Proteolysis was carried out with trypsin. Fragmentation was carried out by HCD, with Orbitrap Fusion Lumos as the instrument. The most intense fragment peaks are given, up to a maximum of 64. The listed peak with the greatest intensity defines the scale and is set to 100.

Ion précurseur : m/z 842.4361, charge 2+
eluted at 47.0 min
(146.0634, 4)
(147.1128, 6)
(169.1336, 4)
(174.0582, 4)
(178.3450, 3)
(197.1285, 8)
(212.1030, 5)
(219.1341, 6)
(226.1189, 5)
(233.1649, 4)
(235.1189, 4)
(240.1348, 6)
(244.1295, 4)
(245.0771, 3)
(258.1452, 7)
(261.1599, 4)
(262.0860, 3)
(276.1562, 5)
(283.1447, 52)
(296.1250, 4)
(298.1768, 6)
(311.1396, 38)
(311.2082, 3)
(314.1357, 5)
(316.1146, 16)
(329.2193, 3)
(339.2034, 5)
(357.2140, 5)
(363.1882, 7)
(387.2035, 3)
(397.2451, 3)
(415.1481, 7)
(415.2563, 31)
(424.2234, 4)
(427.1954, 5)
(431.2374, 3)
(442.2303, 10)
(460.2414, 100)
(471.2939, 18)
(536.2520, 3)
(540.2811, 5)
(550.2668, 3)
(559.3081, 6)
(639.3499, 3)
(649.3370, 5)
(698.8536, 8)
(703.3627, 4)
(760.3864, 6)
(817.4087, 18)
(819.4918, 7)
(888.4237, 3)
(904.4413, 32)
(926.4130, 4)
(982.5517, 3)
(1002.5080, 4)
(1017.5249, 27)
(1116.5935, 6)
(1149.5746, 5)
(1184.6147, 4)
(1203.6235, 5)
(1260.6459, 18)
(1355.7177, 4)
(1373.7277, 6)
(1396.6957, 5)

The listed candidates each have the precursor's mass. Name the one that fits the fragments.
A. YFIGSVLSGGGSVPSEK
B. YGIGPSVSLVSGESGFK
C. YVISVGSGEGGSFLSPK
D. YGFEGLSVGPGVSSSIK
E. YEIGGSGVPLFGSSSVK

Answer: A
Number of matched b and y ions: 16 for A, 1 for B, 1 for C, 1 for D and 1 for E.

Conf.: high
Interpreted peaks: 147.1128: y1 | 276.1562: y2 | 363.1882: y3 | 460.2414: y4 | 559.3081: y5 | 703.3627: y7 | 760.3864: y8 | 817.4087: y9 | 904.4413: y10 | 1017.5249: y11 | 1116.5935: y12 | 1203.6235: y13 | 1260.6459: y14 | 1373.7277: y15 | 311.1396: b2 | 424.2234: b3 | 258.1452: y2-H2O | 442.2303: y4-H2O | 1355.7177: y15-H2O | 550.2668: b5-H2O | 649.3370: b6-H2O | 283.1447: a2 | 169.1336: internal VP-CO | 197.1285: internal VP | 226.1189: internal GSV-H2O | 233.1649: internal FI-CO | 244.1295: internal GSV | 261.1599: internal FI | 296.1250: internal PSE-H2O | 314.1357: internal PSE | 357.2140: internal IGSV